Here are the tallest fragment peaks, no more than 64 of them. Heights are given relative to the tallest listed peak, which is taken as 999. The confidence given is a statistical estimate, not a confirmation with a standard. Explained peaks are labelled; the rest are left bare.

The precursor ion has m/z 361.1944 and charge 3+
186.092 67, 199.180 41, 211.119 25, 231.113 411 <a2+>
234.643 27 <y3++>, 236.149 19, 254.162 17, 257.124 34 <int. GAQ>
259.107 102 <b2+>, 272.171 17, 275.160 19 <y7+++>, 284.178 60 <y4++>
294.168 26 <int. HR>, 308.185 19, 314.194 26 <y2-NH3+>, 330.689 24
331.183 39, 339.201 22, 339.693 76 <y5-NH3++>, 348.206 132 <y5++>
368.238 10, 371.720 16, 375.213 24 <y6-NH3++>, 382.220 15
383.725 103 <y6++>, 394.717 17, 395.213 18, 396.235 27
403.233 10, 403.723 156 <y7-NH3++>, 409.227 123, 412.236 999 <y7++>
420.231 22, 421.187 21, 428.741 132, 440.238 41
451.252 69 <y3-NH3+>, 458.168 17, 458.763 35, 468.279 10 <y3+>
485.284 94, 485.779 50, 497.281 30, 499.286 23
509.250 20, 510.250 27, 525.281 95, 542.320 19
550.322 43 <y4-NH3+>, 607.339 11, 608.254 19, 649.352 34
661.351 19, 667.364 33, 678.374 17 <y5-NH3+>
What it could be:
  [Gln->pyro-Glu]-QFGAQVHRR - firm
Formula: C47H72N18O12
Precursor mass error: +3.4 ppm
Bonds covered: 5 of 8
From protein: N-acylneuraminate cytidylyltransferase (CMAS, Q8NFW8)
Protein's organism: Homo sapiens
Precursor neutral mass: 1080.561 Da

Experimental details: The sample analysed here came from Homo sapiens. Recorded for this sample: run type: fraction series; material: cell lysate tryptic digest; method: 2D SCX-RP UHPLC-MS/MS, short gradients; fraction: SCX 500 mM salt step. Digestion was done with trypsin. Fragmentation by HCD.